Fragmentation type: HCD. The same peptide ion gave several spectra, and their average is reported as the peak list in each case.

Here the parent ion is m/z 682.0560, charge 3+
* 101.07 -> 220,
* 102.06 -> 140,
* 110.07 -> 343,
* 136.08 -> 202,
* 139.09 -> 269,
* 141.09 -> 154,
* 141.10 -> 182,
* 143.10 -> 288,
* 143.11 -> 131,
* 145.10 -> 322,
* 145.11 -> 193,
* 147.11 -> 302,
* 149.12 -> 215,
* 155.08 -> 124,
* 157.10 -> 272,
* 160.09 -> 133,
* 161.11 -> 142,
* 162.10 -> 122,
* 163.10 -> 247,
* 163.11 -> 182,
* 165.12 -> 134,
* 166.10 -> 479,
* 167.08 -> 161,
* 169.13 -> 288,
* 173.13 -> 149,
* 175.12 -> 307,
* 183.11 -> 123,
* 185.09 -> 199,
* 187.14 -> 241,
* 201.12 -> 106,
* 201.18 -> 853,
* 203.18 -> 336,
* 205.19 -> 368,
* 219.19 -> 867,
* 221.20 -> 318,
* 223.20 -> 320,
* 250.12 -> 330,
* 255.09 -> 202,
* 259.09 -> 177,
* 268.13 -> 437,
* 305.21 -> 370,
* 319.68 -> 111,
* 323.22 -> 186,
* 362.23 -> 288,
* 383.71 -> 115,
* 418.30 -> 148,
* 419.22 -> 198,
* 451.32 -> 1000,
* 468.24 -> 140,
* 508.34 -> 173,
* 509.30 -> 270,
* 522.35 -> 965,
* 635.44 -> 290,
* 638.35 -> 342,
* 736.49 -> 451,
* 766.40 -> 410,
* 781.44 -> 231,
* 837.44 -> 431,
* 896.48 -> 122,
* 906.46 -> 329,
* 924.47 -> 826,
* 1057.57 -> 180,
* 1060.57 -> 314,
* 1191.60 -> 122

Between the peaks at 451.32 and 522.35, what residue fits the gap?
The match is alanine (A): gap 71.03, residue mass 71.04.

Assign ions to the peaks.
| m/z | ion |
|---|---|
| 451.32 | y1+ +K[+304.2054] |
| 522.35 | y2+ +A |
| 635.44 | y3+ +L |
| 736.49 | y4+ +T |
| 362.23 | b1+ +[+304.2054]-G |
| 509.30 | b2+ +F |
| 638.35 | b3+ +E |
| 766.40 | b4+ +Q |
| 837.44 | b5+ +A |
| 924.47 | b6+ +S |
| 906.46 | b6-H2O+ |
| 1191.60 | b9-H2O+ |
| 896.48 | a6+ |
| 101.07 | Imm-Q |
| 102.06 | Imm-E |
| 305.21 | cleaved tag |

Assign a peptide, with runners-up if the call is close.
[+304.2054]-GFEQASPSTVTLAK[+304.2054] 0.99

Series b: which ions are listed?
b1, b2, b3, b4, b5 and b6.